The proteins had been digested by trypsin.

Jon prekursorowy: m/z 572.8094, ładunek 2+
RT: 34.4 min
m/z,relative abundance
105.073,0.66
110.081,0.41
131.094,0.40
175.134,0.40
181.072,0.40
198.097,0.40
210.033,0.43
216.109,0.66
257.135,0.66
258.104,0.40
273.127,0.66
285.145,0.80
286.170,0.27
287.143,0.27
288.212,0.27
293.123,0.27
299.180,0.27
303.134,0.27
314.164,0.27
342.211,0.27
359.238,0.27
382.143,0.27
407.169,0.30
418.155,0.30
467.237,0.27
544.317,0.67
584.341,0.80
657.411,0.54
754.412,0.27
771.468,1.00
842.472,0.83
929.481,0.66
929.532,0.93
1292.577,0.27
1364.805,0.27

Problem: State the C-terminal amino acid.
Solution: That is arginine (R).

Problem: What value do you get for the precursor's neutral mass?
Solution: The expression (m/z − 1.00728) × 2 evaluates to 1143.604 Da.

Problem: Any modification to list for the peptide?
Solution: None to report.

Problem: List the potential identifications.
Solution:
- SQSANLGQAIR [0.99]

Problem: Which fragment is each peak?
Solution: {"303.134": "b3", "342.211": "y3-NH3", "359.238": "y3", "544.317": "y5", "657.411": "y6", "754.412": "y7-NH3", "842.472": "y8", "929.532": "y9"}

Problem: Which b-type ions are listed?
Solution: b3.